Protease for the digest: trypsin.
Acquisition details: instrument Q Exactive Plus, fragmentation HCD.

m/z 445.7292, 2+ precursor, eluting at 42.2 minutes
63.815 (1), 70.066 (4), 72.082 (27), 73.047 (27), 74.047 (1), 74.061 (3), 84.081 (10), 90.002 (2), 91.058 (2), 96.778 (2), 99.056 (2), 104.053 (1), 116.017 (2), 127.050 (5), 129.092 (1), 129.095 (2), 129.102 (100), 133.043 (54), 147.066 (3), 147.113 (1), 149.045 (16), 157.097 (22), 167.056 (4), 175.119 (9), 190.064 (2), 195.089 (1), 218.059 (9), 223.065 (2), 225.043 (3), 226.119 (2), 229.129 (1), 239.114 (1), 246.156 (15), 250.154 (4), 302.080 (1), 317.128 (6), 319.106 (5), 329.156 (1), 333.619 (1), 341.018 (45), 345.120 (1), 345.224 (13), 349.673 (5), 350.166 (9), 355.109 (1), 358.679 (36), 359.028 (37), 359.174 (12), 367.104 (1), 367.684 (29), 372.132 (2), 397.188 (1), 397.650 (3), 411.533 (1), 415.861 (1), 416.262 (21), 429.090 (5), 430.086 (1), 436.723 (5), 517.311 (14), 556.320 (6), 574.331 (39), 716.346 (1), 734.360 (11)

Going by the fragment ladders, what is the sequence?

Taking the precursor at m/z 445.7292 with its charge of 2+, we get a neutral mass of 889.444 Da.

y series, C-terminal residue first, counted from water plus a proton (19.018):
y1 175.119: +156.101 = R
y2 246.156: +71.037 = A
y3 345.224: +99.068 = V
y4 416.262: +71.038 = A
y5 517.311: +101.049 = T
y6 574.331: +57.020 = G
y7 734.360: +160.029 = C(+57.02)
From the last y ion up to MH+: 156.09 = a gap that may be R, or G + V (this step gives no order)

With a proton (1.007) as the starting point, the b ladder from the N-terminus reads:
b ion 157.097: +156.090 = a gap that may be R, or G + V (this step gives no order)
b ion 317.128: +160.031 = C(+57.02)
b ion 716.346: +399.218 = a gap of unknown composition
Gap from the last b ion to MH+ - H2O: 156.09 = R

These steps get as far as [156.090]C(cam)GTAVAR, leaving the gaps open.

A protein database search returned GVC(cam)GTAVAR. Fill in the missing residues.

Gap 156.090 -> GV (156.090)
The whole peptide comes to 889.444 Da, against 889.444 measured.

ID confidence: 99%
Fragment ions: 72.082 = immonium V | 74.061 = immonium T | 129.102 = a2 | 133.043 = immonium C(cam) | 157.097 = b2 | 175.119 = y1 | 190.064 = int(C(cam)G-CO) | 218.059 = int(C(cam)G) | 229.129 = y2-NH3 | 246.156 = y2 | 250.154 = y5-H2O^2 | 317.128 = b3 | 319.106 = int(C(cam)GT) | 345.224 = y3 | 358.679 = y7-H2O^2 | 359.174 = y7-NH3^2 | 367.684 = y7^2 | 416.262 = y4 | 436.723 = parent-H2O^2 | 517.311 = y5 | 556.320 = y6-H2O | 574.331 = y6 | 716.346 = b8 | 734.360 = y7